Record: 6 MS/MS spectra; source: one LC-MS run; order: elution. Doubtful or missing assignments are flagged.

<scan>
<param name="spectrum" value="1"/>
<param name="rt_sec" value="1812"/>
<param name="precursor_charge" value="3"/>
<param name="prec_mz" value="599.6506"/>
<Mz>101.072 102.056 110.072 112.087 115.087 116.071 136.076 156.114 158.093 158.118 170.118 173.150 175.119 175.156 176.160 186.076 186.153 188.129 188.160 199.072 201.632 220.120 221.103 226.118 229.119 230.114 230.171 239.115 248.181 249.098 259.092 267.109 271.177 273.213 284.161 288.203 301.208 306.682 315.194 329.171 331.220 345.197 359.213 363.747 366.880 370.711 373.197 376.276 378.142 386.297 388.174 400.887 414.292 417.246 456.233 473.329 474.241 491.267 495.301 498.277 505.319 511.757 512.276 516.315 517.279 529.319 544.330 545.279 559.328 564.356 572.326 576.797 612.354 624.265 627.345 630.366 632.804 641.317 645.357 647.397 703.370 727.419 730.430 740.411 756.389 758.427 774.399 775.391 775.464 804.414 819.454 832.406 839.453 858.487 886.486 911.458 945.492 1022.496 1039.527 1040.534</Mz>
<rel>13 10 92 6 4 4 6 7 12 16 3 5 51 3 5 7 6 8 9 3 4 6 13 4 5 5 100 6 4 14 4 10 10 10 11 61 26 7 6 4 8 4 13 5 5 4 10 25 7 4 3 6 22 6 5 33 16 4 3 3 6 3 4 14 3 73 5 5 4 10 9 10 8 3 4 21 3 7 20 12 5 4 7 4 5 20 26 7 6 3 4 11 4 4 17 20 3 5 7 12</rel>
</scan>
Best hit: [TMT6plex]-AIDTQQHEEVELR
ID confidence: 0.99
Formula: C73[13C]4H126N21[15N]O27
Specificity: one end was not made by the enzyme
Fragment ions:
- 101.072: imm Q
- 102.056: imm E
- 110.072: imm H
- 112.087: imm R-NH3
- 158.093: y1-NH3
- 175.119: y1
- 229.119: internal-ID
- 230.114: internal-TQ
- 230.171: whole tag
- 239.115: internal-HE-CO
- 249.098: internal-HE-H2O
- 259.092: internal-EE
- 267.109: internal-HE
- 271.177: y2-NH3
- 273.213: a1
- 288.203: y2
- 301.208: b1
- 386.297: a2
- 414.292: b2
- 417.246: y3
- 456.233: y7^2
- 512.276: b7^2
- 516.315: y4
- 529.319: b3
- 576.797: b8^2
- 612.354: b4-H2O
- 627.345: y5-H2O
- 630.366: b4
- 632.804: b9-NH3^2
- 641.317: b9^2
- 645.357: y5
- 730.430: a5
- 740.411: b5-H2O
- 756.389: y6-H2O
- 758.427: b5
- 774.399: y6
- 858.487: a6
- 886.486: b6
- 911.458: y7
- 1022.496: y8-NH3
- 1039.527: y8

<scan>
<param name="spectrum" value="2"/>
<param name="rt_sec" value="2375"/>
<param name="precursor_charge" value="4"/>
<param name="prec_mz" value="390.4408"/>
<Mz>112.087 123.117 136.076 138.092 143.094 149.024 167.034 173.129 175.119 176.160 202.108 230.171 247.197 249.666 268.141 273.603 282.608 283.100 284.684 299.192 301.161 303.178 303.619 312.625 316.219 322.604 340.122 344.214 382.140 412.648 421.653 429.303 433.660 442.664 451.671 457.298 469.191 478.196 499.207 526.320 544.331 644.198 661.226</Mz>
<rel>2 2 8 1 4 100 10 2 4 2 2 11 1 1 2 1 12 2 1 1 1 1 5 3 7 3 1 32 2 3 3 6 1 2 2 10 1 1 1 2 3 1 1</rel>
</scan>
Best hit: [TMT6plex]-NLSIYDGPEQR plus a calcium ion in place of two protons (+37.947 Da), site not determined
ID confidence: 0.90
Fragment ions:
- 112.087: imm R-NH3
- 136.076: imm Y
- 175.119: y1
- 230.171: whole tag
- 303.178: y2
- 303.619: y5-H2O^2
- 312.625: y5^2
- 316.219: a1
- 344.214: b1
- 429.303: a2
- 442.664: y7-H2O^2
- 451.671: y7^2
- 457.298: b2
- 499.207: y8-H2O^2
- 526.320: b3-H2O
- 544.331: b3

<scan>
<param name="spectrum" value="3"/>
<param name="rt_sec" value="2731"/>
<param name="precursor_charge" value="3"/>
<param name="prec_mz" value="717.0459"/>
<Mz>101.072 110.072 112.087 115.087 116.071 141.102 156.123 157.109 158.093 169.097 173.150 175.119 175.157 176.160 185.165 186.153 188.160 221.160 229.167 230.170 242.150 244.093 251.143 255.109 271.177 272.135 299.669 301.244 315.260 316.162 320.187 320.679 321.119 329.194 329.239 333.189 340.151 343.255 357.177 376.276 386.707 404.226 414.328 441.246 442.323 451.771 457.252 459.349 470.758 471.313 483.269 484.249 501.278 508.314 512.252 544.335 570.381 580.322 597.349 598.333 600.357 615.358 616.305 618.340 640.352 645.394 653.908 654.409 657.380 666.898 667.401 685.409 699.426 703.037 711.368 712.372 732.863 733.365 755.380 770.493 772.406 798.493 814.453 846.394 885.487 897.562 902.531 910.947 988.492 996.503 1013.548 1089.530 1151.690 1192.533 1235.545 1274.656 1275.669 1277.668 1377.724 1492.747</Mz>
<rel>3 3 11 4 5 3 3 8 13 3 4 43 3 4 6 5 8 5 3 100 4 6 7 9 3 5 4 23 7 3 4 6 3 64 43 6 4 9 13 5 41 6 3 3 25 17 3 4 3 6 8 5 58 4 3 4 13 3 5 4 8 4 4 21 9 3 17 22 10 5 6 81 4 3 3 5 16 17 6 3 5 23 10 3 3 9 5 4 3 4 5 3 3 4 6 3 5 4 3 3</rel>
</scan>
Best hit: [TMT6plex]-VLQDLVNDGPD[Dehydrated]DRPAGTR
ID confidence: 0.80
Other contenders: [TMT6plex]-VLQDLVND[Dehydrated]GPDDRPAGTR (0.05)
The doubt is over which residue is modified.
Fragment ions for the leading candidate:
- 101.072: imm Q
- 112.087: imm R-NH3
- 141.102: internal-PA-CO
- 157.109: y1-H2O
- 158.093: y1-NH3
- 169.097: internal-PA
- 175.119: y1
- 230.170: whole tag
- 242.150: internal-LQ
- 244.093: internal-QD
- 251.143: y5^2
- 272.135: internal-DR
- 301.244: a1
- 316.162: y3-NH3
- 320.187: y6-H2O^2
- 320.679: y6-NH3^2
- 329.194: y6^2
- 329.239: b1
- 333.189: y3
- 357.177: internal-LQD
- 386.707: y7^2
- 404.226: y4
- 414.328: a2
- 442.323: b2
- 483.269: y5-H2O
- 484.249: y5-NH3
- 501.278: y5
- 512.252: y10^2
- 570.381: b3
- 640.352: y6-NH3
- 657.380: y6
- 667.401: b4-H2O
- 685.409: b4
- 711.368: prec-NH3^3
- 732.863: y14^2
- 733.365: y14^2 isotope
- 755.380: y7-NH3
- 770.493: a5
- 772.406: y7
- 798.493: b5
- 897.562: b6
- 910.947: y17^2
- 1235.545: y12-NH3
- 1377.724: b11
- 1492.747: b12

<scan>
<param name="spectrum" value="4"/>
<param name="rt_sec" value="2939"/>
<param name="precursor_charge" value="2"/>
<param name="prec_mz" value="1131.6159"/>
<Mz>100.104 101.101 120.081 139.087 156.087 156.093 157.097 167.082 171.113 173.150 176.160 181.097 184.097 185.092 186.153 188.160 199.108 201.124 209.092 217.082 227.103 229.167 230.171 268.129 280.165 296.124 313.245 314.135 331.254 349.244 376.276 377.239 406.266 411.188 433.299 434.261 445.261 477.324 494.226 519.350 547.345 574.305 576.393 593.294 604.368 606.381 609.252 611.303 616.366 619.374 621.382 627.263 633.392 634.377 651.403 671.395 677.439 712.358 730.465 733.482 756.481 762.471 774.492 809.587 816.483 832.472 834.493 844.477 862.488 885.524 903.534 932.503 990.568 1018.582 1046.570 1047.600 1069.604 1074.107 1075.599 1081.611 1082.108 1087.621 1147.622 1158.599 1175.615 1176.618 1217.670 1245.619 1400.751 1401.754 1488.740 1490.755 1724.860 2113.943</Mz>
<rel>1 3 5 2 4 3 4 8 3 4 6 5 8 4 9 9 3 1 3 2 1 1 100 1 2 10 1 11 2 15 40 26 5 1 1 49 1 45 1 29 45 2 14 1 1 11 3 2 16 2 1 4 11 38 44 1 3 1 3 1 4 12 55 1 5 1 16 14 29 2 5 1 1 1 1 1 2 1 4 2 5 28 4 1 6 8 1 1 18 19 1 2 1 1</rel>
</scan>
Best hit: [TMT6plex]-FGLSK[Succinyl]PSEPSEPTVTK[TMT6plex]
ID confidence: 0.90
Formula: C96[13C]8H166N20[15N]2O33
Fragment ions:
- 120.081: imm F
- 157.097: internal-PS-CO
- 167.082: internal-PS-H2O
- 171.113: internal-GL
- 181.097: internal-PT-H2O
- 185.092: internal-PS
- 199.108: internal-PT
- 201.124: internal-LS
- 209.092: internal-EP-H2O
- 217.082: internal-SE
- 227.103: internal-EP
- 230.171: whole tag
- 296.124: internal-PSE-H2O
- 314.135: internal-PSE
- 349.244: a1
- 376.276: y1
- 377.239: b1
- 406.266: a2
- 411.188: internal-PSEP
- 434.261: b2
- 477.324: y2
- 519.350: a3
- 547.345: b3
- 576.393: y3
- 606.381: a4
- 611.303: internal-PSEPTV
- 616.366: b4-H2O
- 627.263: internal-PSEPSE
- 634.377: b4
- 677.439: y4
- 756.481: y5-H2O
- 774.492: y5
- 834.493: a5
- 844.477: b5-H2O
- 862.488: b5
- 885.524: y6-H2O
- 903.534: y6
- 990.568: y7
- 1018.582: a7
- 1046.570: b7
- 1069.604: y8-H2O
- 1087.621: y8
- 1147.622: a8
- 1158.599: b8-NH3
- 1175.615: b8
- 1176.618: b8 isotope
- 1400.751: y11
- 1401.754: y11 isotope
- 1488.740: b11

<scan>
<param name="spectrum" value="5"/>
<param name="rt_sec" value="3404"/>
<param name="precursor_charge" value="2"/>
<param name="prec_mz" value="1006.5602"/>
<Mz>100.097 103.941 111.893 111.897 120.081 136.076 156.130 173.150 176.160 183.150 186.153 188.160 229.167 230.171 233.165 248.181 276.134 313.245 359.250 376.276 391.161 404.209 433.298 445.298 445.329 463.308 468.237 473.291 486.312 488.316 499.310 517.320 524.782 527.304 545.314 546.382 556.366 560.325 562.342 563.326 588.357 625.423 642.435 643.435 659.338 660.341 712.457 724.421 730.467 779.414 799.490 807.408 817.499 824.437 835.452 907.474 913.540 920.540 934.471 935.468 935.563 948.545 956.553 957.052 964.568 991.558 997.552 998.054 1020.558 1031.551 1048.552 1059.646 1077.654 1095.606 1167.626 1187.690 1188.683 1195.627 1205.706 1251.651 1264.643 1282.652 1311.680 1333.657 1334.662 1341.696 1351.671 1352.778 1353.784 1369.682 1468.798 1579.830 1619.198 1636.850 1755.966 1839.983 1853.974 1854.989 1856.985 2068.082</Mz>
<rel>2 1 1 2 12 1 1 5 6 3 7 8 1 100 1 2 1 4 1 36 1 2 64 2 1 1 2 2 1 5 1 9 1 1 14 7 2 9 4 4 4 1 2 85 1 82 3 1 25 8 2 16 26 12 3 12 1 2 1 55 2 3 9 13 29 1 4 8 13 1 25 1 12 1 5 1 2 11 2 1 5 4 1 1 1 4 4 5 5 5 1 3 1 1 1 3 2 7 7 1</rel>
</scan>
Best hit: [TMT6plex]-SK[Succinyl]DFQLFSSPLGK[TMT6plex]
ID confidence: 0.90
Formula: C87[13C]8H148N18[15N]2O27
Fragment ions:
- 120.081: imm F
- 230.171: whole tag
- 276.134: internal-FQ
- 359.250: y1-NH3
- 376.276: y1
- 391.161: internal-DFQ
- 433.298: y2
- 517.320: a2
- 524.782: b6^2
- 527.304: b2-H2O
- 545.314: b2
- 546.382: y3
- 625.423: y4-H2O
- 643.435: y4
- 660.341: b3
- 712.457: y5-H2O
- 730.467: y5
- 779.414: a4
- 799.490: y6-H2O
- 807.408: b4
- 817.499: y6
- 907.474: a5
- 935.468: b5
- 964.568: y7
- 997.552: prec-H2O^2
- 998.054: prec-NH3^2
- 1020.558: a6
- 1048.552: b6
- 1059.646: y8-H2O
- 1077.654: y8
- 1167.626: a7
- 1187.690: y9-H2O
- 1188.683: y9-NH3
- 1195.627: b7
- 1205.706: y9
- 1264.643: b8-H2O
- 1282.652: b8
- 1341.696: a9
- 1351.671: b9-H2O
- 1352.778: y10
- 1353.784: y10 isotope
- 1369.682: b9
- 1579.830: b11
- 1636.850: b12

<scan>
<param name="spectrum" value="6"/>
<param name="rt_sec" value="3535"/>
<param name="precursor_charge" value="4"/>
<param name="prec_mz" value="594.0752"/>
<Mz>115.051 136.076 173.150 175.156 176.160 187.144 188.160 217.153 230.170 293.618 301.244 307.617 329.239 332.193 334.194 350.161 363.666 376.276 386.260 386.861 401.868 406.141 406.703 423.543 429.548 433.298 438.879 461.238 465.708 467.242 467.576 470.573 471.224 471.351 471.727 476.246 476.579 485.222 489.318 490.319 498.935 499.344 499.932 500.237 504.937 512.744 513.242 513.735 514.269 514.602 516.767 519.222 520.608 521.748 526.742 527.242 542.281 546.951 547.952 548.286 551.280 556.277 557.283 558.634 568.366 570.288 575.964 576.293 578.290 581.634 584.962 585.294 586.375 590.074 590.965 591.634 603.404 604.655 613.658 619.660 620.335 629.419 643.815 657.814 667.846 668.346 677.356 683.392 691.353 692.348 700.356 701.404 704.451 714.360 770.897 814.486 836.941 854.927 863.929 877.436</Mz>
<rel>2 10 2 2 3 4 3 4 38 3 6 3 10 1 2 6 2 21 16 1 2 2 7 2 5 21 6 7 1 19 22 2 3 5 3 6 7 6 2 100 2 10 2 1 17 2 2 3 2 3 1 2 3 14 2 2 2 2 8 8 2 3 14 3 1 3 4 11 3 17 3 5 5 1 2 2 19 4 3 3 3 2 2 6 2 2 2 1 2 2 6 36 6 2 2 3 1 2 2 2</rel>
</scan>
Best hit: [TMT6plex]-VGLSDLYNGQILETIGGK[TMT6plex], carrying a calcium ion in place of two protons (+37.947 Da) at an undetermined site
ID confidence: 0.90
Fragment ions:
- 115.051: internal-GG
- 136.076: imm Y
- 217.153: y2^2
- 230.170: whole tag
- 301.244: a1
- 329.239: b1
- 376.276: y1
- 386.260: b2
- 433.298: y2
- 471.351: a3
- 490.319: y3
- 499.344: b3
- 568.366: b4-H2O
- 586.375: b4
- 603.404: y4
- 683.392: b5-H2O
- 701.404: b5
- 704.451: y5
- 814.486: b6
- 836.941: y13^2

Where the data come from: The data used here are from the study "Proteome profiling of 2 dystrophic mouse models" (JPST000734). The sample was taken from Mus musculus. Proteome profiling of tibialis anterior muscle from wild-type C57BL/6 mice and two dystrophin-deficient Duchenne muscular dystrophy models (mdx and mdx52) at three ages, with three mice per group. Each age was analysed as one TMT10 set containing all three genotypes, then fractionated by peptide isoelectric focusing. Sample conditions: strain: C57BL/6 background; material: tibialis anterior muscle; health: mixed: healthy and Duchenne muscular dystrophy models; time: 16 weeks of age; multiplexed genotypes: wild type, mdx, mdx52 (3 mice each); fraction: IEF fraction 39. The peptides result from digestion with trypsin. Fragmentation by HCD; spectra measured on Q Exactive.